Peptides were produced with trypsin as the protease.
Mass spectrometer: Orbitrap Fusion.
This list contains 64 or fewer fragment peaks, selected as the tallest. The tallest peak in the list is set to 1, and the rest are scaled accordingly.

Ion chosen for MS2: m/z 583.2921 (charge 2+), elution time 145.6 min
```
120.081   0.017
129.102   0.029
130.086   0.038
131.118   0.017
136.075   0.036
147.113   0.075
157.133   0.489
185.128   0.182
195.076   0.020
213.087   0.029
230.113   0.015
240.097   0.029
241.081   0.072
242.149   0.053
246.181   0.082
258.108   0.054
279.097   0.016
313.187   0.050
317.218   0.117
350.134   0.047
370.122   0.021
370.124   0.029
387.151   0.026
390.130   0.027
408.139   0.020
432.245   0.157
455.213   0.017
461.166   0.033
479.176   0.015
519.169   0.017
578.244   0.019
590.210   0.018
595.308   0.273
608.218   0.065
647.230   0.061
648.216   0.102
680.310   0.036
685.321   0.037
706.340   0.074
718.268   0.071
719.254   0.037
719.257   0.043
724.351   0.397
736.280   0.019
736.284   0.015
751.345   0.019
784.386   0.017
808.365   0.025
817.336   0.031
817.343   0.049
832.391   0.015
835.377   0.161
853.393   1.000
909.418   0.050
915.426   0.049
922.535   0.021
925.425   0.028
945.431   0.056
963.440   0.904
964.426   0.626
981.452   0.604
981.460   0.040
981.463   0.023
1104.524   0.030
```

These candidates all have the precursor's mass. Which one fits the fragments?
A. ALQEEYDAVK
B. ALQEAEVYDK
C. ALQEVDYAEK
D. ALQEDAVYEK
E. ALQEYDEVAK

A
Matched fragment ions of the b and y series: 10 for A, 6 for B, 6 for C, 6 for D and 7 for E.

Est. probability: 99%
Matched peaks:
y1-H2O+	129.102
y1-NH3+	130.086
imm. Y	136.075
y1+	147.113
a2+	157.133
b2+	185.128
internal QE-CO	230.113
internal QE-H2O	240.097
internal LQ	242.149
y2+	246.181
internal QE	258.108
internal YD	279.097
b3+	313.187
y3+	317.218
internal YDA	350.134
internal QEE	387.151
internal EYD-H2O	390.130
internal EYD	408.139
y4+	432.245
internal EYDA	479.176
y5+	595.308
y6-H2O+	706.340
y6+	724.351
y7-H2O+	835.377
y7+	853.393
y8-H2O+	963.440
y8-NH3+	964.426
y8+	981.452